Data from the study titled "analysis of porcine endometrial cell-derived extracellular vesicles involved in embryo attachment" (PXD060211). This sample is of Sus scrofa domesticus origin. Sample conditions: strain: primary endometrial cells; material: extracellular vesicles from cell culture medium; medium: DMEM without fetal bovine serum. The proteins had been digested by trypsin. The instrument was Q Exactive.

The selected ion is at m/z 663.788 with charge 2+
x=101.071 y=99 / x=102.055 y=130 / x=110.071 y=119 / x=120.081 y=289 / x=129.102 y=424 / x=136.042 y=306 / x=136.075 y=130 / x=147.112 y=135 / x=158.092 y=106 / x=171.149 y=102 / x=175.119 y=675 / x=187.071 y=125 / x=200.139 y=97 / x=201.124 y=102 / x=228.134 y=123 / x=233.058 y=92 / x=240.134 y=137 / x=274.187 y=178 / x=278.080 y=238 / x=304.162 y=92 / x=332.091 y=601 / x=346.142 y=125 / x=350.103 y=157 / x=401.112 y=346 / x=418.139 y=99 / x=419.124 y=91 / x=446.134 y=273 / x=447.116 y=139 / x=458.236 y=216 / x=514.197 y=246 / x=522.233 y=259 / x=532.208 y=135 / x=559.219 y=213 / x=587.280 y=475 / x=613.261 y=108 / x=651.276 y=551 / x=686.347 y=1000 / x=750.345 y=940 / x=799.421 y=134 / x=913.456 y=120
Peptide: EGM[+31.9898]NIVEAM[+15.9949]ER [90%]
Modifications: dioxidation on M3 and oxidation on M9; Elemental formula: C51H87N15O22S2; Calculated mass: 1325.5592 Da; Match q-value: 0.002; Residues whose order the peaks leave open: E1-G2, N4-I5, A8-M9
Interpreted peaks:
- y1, 175.119
- y2, 304.162
- y4, 522.233
- y5, 651.276
- y6, 750.345
- b2, 187.071
- b3, 350.103
- y1-NH3, 158.092
- y4-CH4SO, 458.236
- y5-CH4SO, 587.280
- y6-CH4SO, 686.347
- b3-H2O, 332.091
- b4-H2O, 446.134
- b4-NH3, 447.116
- b5-H2O, 559.219
- a1, 102.055
- internal-NI-CO, 200.139
- internal-NI, 228.134
- internal-M[+31.9898]N, 278.080